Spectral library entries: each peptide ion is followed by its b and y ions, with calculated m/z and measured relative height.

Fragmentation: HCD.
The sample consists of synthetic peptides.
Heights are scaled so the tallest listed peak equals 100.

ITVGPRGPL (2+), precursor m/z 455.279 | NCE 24
132.102 8 y1
215.139 47 b2
270.169 2 y5^2+
298.679 1 y6^2+
348.214 33 y7^2+
371.229 6 b4
389.732 1 b8^2+
398.737 7 y8^2+
539.330 23 y5
596.352 70 y6
624.383 1 b6
681.404 1 b7
695.420 100 y7
778.457 2 b8
796.468 29 y8

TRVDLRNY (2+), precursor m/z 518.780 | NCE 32
182.081 5 y1
258.156 8 b2
296.124 5 y2
357.224 3 b3
371.222 25 b6^2+
428.243 12 b7^2+
452.225 4 y3
468.257 4 y7^2+
472.251 99 b4
565.309 100 y4
585.336 11 b5
680.336 14 y5
779.405 29 y6

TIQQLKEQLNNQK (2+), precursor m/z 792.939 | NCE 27
147.113 11 y1
215.139 15 b2
275.171 11 y2
343.198 20 b3
389.214 17 y3
471.256 44 b4
503.257 18 y4
584.340 37 b5
616.341 16 y5
685.873 100 y11^2+
873.442 60 y7
969.536 15 b8
1001.537 81 y8
1082.620 15 b9
1114.621 53 y9
1242.680 21 y10
1370.739 22 y11

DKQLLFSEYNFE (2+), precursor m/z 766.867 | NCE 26
148.060 26 y1
244.129 13 b2
295.129 100 y2
372.188 14 b3
409.172 24 y3
481.253 1 b8^2+
485.272 46 b4
562.785 2 b9^2+
572.235 21 y4
598.356 78 b5
619.806 11 b10^2+
693.340 34 b11^2+
701.278 6 y5
745.424 85 b6
788.310 35 y6
832.456 15 b7
935.378 29 y7
961.499 24 b8
1048.462 10 y8
1124.562 21 b9
1161.546 1 y9
1238.605 46 b10
1385.674 4 b11

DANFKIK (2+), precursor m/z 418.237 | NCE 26
147.113 45 y1
187.071 49 b2
260.197 24 y2
301.114 21 b3
325.205 36 y5^2+
360.724 57 y6^2+
388.292 24 y3
448.183 12 b4
535.360 48 y4
576.278 6 b5
649.403 100 y5
689.362 21 b6
720.440 13 y6

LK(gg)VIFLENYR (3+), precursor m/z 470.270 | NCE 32
175.119 14 y1
338.182 10 y2
347.680 2 y5^2+
356.229 8 b2
452.225 45 y3
455.298 23 b3
568.382 27 b4
581.268 100 y4
694.352 46 y5
715.450 35 b5
828.534 4 b6
841.420 17 y6
954.504 1 y7

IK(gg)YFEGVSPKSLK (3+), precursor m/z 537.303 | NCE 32
147.113 22 y1
260.197 4 y2
286.692 18 y5^2+
330.208 37 y6^2+
347.229 21 y3
356.229 12 b2
379.742 2 y7^2+
398.205 6 b5^2+
408.253 16 y8^2+
426.716 4 b6^2+
472.774 9 y9^2+
475.324 10 y4
519.293 11 b3
519.766 2 b8^2+
546.308 14 y10^2+
572.377 83 y5
627.840 37 y11^2+
632.340 8 b10^2+
659.409 100 y6
666.361 16 b4
675.856 6 b11^2+
748.909 29 y12^2+
758.477 12 y7
795.404 12 b5
815.499 58 y8
852.425 52 b6
944.541 37 y9
951.493 10 b7
1038.526 6 b8
1091.609 17 y10
1254.673 6 y11

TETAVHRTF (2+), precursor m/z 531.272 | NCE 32
231.098 57 b2
267.134 4 y2
280.651 7 y4^2+
330.185 10 y5^2+
332.145 16 b3
365.703 9 y6^2+
398.209 7 b7^2+
403.182 11 b4
416.227 38 y7^2+
423.235 21 y3
448.733 5 b8^2+
480.749 8 y8^2+
560.294 73 y4
659.362 43 y5
730.399 48 y6
795.411 3 b7
831.447 100 y7
960.490 3 y8

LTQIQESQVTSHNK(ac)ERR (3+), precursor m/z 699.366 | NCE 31
215.139 8 b2
343.198 9 b3
692.358 25 y11^2+
756.879 41 y12^2+
820.909 100 y13^2+
877.451 78 y14^2+
941.480 52 y15^2+
992.004 20 y16^2+
1027.542 11 b9

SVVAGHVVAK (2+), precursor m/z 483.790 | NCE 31
147.113 12 y1
187.108 100 b2
218.150 12 y2
277.176 2 y5^2+
286.176 27 b3
305.687 8 y6^2+
317.218 10 y3
341.206 23 y7^2+
357.213 3 b4
390.740 60 y8^2+
416.287 12 y4
440.274 3 y9^2+
551.294 5 b6
553.346 10 y5
610.367 50 y6
650.362 5 b7
681.404 88 y7
749.430 3 b8
780.473 90 y8
820.468 2 b9

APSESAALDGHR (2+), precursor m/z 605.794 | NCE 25
169.097 21 b2
175.119 12 y1
256.129 11 b3
312.178 2 y2
369.199 37 y3
370.196 6 y7^2+
385.172 18 b4
413.712 2 y8^2+
472.204 21 b5
478.233 10 y9^2+
484.226 25 y4
521.749 24 y10^2+
543.241 12 b6
570.276 100 y11^2+
614.278 11 b7
668.347 40 y6
727.362 6 b8
739.385 31 y7
826.417 46 y8
842.389 10 b9
955.459 17 y9
1036.469 6 b11
1042.491 46 y10

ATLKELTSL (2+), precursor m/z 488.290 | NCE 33
132.102 81 y1
173.092 29 b2
219.134 100 y2
286.176 4 b3
320.182 6 y3
414.271 4 b4
543.314 24 b5
562.308 2 y5
656.398 25 b6
690.403 23 y6
757.445 16 b7
803.487 25 y7
844.477 11 b8
904.535 2 y8

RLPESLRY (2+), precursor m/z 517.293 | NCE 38
182.081 12 y1
270.192 26 b2
292.164 7 b5^2+
338.182 7 y2
382.701 17 y6^2+
426.756 34 b7^2+
496.288 43 b4
538.298 40 y4
583.320 60 b5
667.341 19 y5
696.404 31 b6
764.394 100 y6
877.478 34 y7

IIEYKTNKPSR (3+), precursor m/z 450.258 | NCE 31
175.119 6 y1
180.106 2 y3^2+
227.175 16 b2
262.151 2 y2
351.698 2 y6^2+
356.218 1 b3
359.204 35 y3
415.746 29 y7^2+
487.299 9 y4
497.277 56 y8^2+
561.799 100 y9^2+
601.342 18 y5
618.341 82 y10^2+
702.389 43 y6
830.484 12 y7
993.548 6 y8